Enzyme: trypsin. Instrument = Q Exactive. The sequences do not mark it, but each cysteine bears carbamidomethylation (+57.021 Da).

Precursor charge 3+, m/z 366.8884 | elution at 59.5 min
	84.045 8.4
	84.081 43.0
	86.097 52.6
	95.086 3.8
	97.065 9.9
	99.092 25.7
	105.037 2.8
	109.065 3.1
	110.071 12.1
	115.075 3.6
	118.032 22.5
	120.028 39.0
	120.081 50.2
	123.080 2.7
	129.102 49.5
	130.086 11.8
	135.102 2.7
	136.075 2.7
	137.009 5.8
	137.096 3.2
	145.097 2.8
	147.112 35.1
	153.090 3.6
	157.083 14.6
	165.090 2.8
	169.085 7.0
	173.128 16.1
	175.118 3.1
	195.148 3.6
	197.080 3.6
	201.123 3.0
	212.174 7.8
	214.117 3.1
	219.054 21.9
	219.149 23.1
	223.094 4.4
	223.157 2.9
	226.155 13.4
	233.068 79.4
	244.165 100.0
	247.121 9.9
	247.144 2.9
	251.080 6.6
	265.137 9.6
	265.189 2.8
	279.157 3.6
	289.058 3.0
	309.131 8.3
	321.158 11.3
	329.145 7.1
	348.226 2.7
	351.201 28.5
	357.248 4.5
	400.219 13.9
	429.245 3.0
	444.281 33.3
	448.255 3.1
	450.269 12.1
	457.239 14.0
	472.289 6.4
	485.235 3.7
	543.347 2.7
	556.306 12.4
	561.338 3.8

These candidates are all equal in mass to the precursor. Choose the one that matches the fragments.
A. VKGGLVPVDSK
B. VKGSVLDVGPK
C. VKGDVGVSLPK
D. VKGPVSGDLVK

It's C: VKGDVGVSLPK. Tally of matched b and y ions: 1 for A, 2 for B, 7 for C and 1 for D.

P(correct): 0.98
Interpreted peaks: imm(K-NH3) = 84.081, imm(L/I) = 86.097, y1-H2O+ = 129.102, y1-NH3+ = 130.086, y1+ = 147.112, y2-H2O+ = 226.155, y2+ = 244.165, int GDVG = 329.145, y3+ = 357.248, b4+ = 400.219, y4+ = 444.281, y5+ = 543.347, b6+ = 556.306